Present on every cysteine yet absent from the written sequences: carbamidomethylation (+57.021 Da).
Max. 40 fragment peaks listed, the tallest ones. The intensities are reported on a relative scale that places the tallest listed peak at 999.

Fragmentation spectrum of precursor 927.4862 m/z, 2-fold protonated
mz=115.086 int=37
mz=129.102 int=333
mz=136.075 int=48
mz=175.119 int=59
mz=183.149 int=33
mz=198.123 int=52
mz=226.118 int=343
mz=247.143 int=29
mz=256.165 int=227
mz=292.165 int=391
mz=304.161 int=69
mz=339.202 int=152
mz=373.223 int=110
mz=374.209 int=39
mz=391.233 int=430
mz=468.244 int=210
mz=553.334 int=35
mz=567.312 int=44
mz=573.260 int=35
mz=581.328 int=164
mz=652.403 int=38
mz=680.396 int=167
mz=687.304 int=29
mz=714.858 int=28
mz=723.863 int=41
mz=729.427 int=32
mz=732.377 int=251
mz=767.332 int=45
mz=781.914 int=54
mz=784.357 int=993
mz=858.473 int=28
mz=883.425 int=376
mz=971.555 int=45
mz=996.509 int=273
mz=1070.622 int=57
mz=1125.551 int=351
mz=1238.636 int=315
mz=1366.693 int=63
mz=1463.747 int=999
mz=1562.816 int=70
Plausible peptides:
1) YKVPQLEIVPNS(-h2o)AEER	50%
2) YKVPQLEIVPNSAE(-h2o)ER	35%
Source protein: Alpha-S1-casein (CSN1S1, P02662)
Location: 119-134
Organism: Bos taurus
Neutral mass: 1852.958 Da
Fragment ions under the best match:
136.08	imm Y
175.12	y1
198.12	int(PQ-CO)
226.12	int(PQ)
292.17	b2
304.16	y2
339.20	int(PQL)
373.22	b3-H2O
374.21	b3-NH3
391.23	b3
468.24	int(PQLE)
573.26	y5
581.33	int(PQLEI)
680.40	int(PQLEIV)
687.30	y6
723.86	y13-NH3 2+
729.43	b6
732.38	y13 2+
767.33	y7-NH3
781.91	y14 2+
784.36	y7
858.47	b7
883.43	y8
971.56	b8
996.51	y9
1070.62	b9
1125.55	y10
1238.64	y11
1366.69	y12
1463.75	y13
1562.82	y14

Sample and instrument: The sample material stems from Homo sapiens. The sample: material: ancient tooth. The proteins were cleaved with trypsin. Acquisition was done on Orbitrap Exploris 480.